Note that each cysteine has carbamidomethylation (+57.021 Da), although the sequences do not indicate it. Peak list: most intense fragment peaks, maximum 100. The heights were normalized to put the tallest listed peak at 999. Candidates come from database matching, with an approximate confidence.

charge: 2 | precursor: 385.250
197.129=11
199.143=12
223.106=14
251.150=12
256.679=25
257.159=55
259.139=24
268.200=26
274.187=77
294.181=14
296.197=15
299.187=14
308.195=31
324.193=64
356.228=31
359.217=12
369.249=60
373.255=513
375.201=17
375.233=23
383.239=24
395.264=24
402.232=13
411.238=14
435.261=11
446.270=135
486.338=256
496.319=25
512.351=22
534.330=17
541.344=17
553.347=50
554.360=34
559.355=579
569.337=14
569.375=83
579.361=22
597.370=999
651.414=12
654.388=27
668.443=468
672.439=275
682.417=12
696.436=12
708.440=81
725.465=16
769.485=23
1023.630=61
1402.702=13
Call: TVT(-h2o)IVVR (fairly confident, 85%) or other (doubtful, 15%)
Modifications: dehydration on T3 | Chemical formula: C35H64N10O9 | Theoretical neutral mass: 768.4858 Da | Matched intensity: 35% | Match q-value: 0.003
Peaks accounted for:
373.255,y3
668.443,y6
486.338,y4
569.375,y5
274.187,y2
257.159,y2-NH3
356.228,y3-NH3
395.264,internal VT(-h2o)IV
296.197,internal VT(-h2o)I
651.414,y6-NH3

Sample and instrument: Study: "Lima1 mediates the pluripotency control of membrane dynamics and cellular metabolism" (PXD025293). This one is from Mus musculus. Conditions of this sample: treatment: proximity-dependent biotinylation of Lima1 interactors; extract: anti-biotin antibody enrichment of biotinylated peptides. Enzyme: trypsin. Instrument for these spectra: timsTOF Pro. Where isotope peaks gave a fragment's charge, it was converted to its singly charged m/z.